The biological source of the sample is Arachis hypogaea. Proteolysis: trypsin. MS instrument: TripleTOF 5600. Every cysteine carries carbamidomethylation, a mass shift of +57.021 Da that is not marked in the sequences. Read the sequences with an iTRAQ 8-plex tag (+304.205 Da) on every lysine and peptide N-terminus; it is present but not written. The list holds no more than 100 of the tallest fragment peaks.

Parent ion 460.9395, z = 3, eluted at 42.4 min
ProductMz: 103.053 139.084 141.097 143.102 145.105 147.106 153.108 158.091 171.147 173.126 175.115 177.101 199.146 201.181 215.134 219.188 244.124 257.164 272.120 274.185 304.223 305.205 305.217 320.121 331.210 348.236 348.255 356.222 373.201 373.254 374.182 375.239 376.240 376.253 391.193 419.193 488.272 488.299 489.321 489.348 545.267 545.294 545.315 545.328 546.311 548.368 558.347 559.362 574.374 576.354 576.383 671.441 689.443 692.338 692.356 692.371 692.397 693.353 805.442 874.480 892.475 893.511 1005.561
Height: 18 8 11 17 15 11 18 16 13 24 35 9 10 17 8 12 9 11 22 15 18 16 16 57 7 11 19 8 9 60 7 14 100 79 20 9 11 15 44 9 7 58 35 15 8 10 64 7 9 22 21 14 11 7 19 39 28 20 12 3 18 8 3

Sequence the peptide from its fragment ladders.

The precursor has m/z 460.9395 and charge 3+, which gives a neutral mass of 1379.797 Da.

y series read C-terminus first; origin at water plus a proton (19.018):
y1 175.115: +156.097 = R
y2 274.185: +99.070 = V
y3 373.254: +99.069 = V
y4 488.272: +115.018 = D
y5 545.294: +57.022 = G
y6 692.371: +147.077 = F
y7 805.442: +113.071 = L/I
y8 892.475: +87.033 = S
y9 1005.561: +113.086 = L/I
Whole peptide (MH+) minus the last y ion: 375.24 = A with the terminal +304.21

b ladder, starting at 1.007 for a proton, read from the N-terminus:
b1 376.253: +375.246 = A with the terminal +304.21
b2 489.321: +113.068 = L/I
b3 576.354: +87.033 = S
b4 689.443: +113.089 = L/I

Peptide: AISLFGDVVR | calculated mass: 1379.808 Da. The steps do not tell L from I, so the letters chosen there are not shown by the ladders.

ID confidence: very strong
Labelled peaks: {"158.091": "y1-NH3", "175.115": "y1", "257.164": "y2-NH3", "272.120": "GDV internal", "274.185": "y2", "305.205": "cleaved tag", "320.121": "FGD internal", "348.255": "a1", "356.222": "y3-NH3", "373.254": "y3", "376.253": "b1", "488.272": "y4", "489.321": "b2", "545.294": "y5", "548.368": "a3", "558.347": "b3-H2O", "576.354": "b3", "671.441": "b4-H2O", "689.443": "b4", "692.371": "y6", "805.442": "y7", "874.480": "y8-H2O", "892.475": "y8", "893.511": "b6", "1005.561": "y9"}